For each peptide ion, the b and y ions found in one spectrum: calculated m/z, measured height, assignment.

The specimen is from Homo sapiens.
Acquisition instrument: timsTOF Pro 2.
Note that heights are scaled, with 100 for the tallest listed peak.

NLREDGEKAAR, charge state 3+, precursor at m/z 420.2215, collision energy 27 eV
246.156/24 [y2],
257.143/16 [b4²⁺],
316.180/100 [y6²⁺],
317.193/33 [y3],
384.235/15 [b3],
445.288/27 [y4],
507.254/11 [b9²⁺],
572.807/22 [y10²⁺],
628.305/27 [b5],
631.352/6 [y6],
685.326/6 [b6],
814.369/7 [b7]

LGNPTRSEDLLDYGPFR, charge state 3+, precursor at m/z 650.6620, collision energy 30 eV
285.156/23 [b3],
419.240/56 [y3],
476.262/60 [y4],
485.733/48 [b9²⁺],
542.275/31 [b10²⁺],
598.817/34 [b11²⁺],
639.325/89 [y5],
639.357/33 [b6],
656.314/100 [y11²⁺],
656.331/11 [b12²⁺],
754.352/55 [y6],
766.373/24 [b14²⁺],
833.415/11 [y14²⁺],
867.436/29 [y7],
890.437/28 [y15²⁺],
918.947/36 [y16²⁺],
970.459/37 [b9],
980.520/46 [y8],
1083.543/32 [b10],
1311.654/30 [b12]

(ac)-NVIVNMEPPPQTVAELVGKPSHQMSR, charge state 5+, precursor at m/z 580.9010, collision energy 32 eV
261.129/42 [y4²⁺],
329.658/98 [y5²⁺],
369.213/100 [b3],
582.325/74 [b5],
713.365/94 [b6],
720.375/53 [y13²⁺],
939.460/89 [b8]

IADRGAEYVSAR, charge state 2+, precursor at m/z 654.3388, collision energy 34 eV
300.155/42 [b3],
432.257/35 [y4],
456.257/18 [b4],
595.320/100 [y5],
713.358/91 [b7],
724.362/54 [y6],
795.400/67 [y7],
852.421/63 [y8],
876.421/39 [b8],
975.489/37 [b9],
1133.559/39 [b11]

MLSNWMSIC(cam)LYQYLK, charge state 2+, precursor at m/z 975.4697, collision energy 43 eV
332.164/100 [b3],
423.260/67 [y3],
446.207/16 [b4],
551.319/38 [y4],
632.286/17 [b5],
827.466/80 [y6],
963.443/42 [b8],
987.497/16 [y7],
1187.613/16 [y9],
1318.653/16 [y10],
1618.776/16 [y12]

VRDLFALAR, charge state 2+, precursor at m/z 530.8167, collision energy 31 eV
371.204/83 [b3],
430.277/52 [y4],
577.346/24 [y5],
631.356/100 [b5],
690.430/26 [y6],
702.393/86 [b6],
805.457/26 [y7],
815.477/57 [b7],
886.515/24 [b8]

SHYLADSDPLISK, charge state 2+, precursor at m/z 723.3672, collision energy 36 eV
147.113/10 [y1],
225.098/59 [b2],
347.229/11 [y3],
388.162/100 [b3],
460.313/41 [y4],
501.246/25 [b4],
557.366/81 [y5],
572.283/26 [b5],
687.310/11 [b6],
759.425/11 [y7],
774.342/31 [b7],
874.452/36 [y8],
889.369/14 [b8],
945.489/51 [y9],
1058.573/33 [y10],
1099.505/51 [b10],
1212.589/40 [b11],
1221.636/46 [y11]

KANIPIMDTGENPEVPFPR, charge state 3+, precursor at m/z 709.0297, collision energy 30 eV
272.172/22 [y2],
314.182/44 [b3],
419.240/29 [y3],
421.232/47 [y7²⁺],
427.266/40 [b4],
442.239/15 [b8²⁺],
478.253/15 [y8²⁺],
492.763/18 [b9²⁺],
516.293/100 [y4],
524.319/12 [b5],
585.795/57 [b11²⁺],
615.361/54 [y5],
637.403/19 [b6],
642.816/13 [b12²⁺],
744.404/7 [y6],
755.864/23 [b14²⁺],
768.444/42 [b7],
801.385/25 [y14²⁺],
841.457/23 [y7],
849.911/17 [y15²⁺],
883.471/6 [b8],
955.500/22 [y8],
984.518/14 [b9],
1041.540/17 [b10],
1084.542/7 [y9],
1141.564/15 [y10],
1170.582/7 [b11],
1284.625/6 [b12],
1357.638/6 [y12],
1510.721/6 [b14]

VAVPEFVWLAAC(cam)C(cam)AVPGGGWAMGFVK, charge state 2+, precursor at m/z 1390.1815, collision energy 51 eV
450.271/14 [y4],
581.312/100 [y5],
643.345/33 [b6],
652.349/38 [y6],
742.413/68 [b7],
928.493/14 [b8],
1009.492/80 [y10],
1041.577/32 [b9],
1106.545/77 [y11],
1112.614/62 [b10],
1183.651/17 [b11],
1205.614/30 [y12],
1436.681/35 [y14],
1574.749/36 [b14],
1596.712/32 [y15],
1667.749/17 [y16],
1673.818/32 [b15]

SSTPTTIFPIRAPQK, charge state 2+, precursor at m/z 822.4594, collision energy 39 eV
275.171/48 [y2],
372.224/13 [y3],
443.261/41 [y4],
474.219/34 [b5],
575.267/35 [b6],
599.362/27 [y5],
688.351/12 [b7],
712.446/29 [y6],
809.499/69 [y7],
956.568/100 [y8],
1069.652/26 [y9],
1170.699/15 [y10],
1271.747/56 [y11],
1272.695/63 [b12],
1368.800/31 [y12]

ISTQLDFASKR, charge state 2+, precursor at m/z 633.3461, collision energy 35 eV
390.246/29 [y3],
430.230/69 [b4],
461.283/81 [y4],
543.314/11 [b5],
608.352/58 [y5],
658.341/30 [b6],
723.378/25 [y6],
836.462/23 [y7],
964.521/100 [y8],
1065.569/14 [y9],
1091.573/52 [b10],
1152.601/35 [y10]

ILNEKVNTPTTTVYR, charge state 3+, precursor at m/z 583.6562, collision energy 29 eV
338.182/30 [y2],
341.218/14 [b3],
419.227/56 [y7²⁺],
437.251/41 [y3],
470.261/14 [b4],
538.298/39 [y4],
598.356/32 [b5],
639.346/76 [y5],
640.354/82 [y11²⁺],
697.424/34 [b6],
740.394/76 [y6],
761.897/99 [y13²⁺],
787.925/14 [b14²⁺],
818.439/42 [y14²⁺],
837.446/100 [y7],
912.515/32 [b8],
938.494/15 [y8],
1052.537/94 [y9],
1151.605/63 [y10],
1279.700/58 [y11]